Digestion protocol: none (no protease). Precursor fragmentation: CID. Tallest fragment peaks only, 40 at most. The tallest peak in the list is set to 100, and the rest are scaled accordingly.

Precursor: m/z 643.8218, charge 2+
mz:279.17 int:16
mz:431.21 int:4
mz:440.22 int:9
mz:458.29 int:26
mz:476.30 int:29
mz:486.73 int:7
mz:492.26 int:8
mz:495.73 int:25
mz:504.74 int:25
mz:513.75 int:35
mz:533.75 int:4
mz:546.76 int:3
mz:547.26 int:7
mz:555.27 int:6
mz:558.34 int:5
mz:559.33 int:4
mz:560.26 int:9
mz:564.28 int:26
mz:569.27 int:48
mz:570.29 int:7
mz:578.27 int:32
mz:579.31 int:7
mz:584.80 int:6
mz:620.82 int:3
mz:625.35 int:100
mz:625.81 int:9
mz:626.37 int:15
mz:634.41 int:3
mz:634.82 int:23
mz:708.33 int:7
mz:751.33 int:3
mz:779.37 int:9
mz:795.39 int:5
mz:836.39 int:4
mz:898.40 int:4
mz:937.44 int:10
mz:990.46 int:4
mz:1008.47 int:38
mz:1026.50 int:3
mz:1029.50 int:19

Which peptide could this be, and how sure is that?
(+42.01)-SKPHSEAGTAFI
Estimated confidence: 98%

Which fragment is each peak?
279.17 y2+ +FI | 579.31 y6+ | 795.39 y8+ +SE | 1029.50 y10+ +PH | 492.26 b4+ | 708.33 b6+ +SE | 779.37 b7+ +A | 836.39 b8+ +G | 937.44 b9+ +T | 1008.47 b10+ +A | 504.74 b10++ | 578.27 b11++ +F | 570.29 y11-H2O++ | 990.46 b10-H2O+ | 495.73 b10-H2O++ | 569.27 b11-H2O++ | 634.82 p-H2O++

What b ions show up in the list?
b4, b6, b7, b8, b9, b10 and b11.

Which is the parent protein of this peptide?
Pyruvate kinase PKM (PKM, P14618), residues 2 to 13.

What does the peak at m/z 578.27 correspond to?
m/z 578.27 is assigned as b11++, that is, the first 11 residues (SKPHSEAGTAF), charge 2+.

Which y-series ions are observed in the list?
y2, y6, y8 and y10.